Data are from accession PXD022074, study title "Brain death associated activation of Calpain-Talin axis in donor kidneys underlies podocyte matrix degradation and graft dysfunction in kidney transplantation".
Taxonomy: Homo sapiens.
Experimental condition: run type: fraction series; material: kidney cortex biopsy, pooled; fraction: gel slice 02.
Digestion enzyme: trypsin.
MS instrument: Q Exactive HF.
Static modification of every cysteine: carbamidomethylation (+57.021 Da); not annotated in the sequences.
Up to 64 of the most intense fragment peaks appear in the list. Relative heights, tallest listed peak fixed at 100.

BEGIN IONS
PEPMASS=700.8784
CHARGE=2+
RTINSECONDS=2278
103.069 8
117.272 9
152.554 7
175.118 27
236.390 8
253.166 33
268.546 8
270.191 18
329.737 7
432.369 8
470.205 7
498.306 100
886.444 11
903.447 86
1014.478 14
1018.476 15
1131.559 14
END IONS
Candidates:
* IRIN[Deamidated]GENSEVIR	90%
Modifications: deamidation on N4
Molecular formula: C58H101N19O21
Theoretical neutral mass: 1399.7419 Da
Share of listed intensity explained: 81%
Bonds covered: 5 of 11
Organism: Homo sapiens
Explained peaks: y(1) at 175.118, y(8) at 903.447, y(9) at 1018.476, y(10) at 1131.559, b(2) at 270.191, b(4) at 498.306, b(9) at 1014.478, b(2)-NH3 at 253.166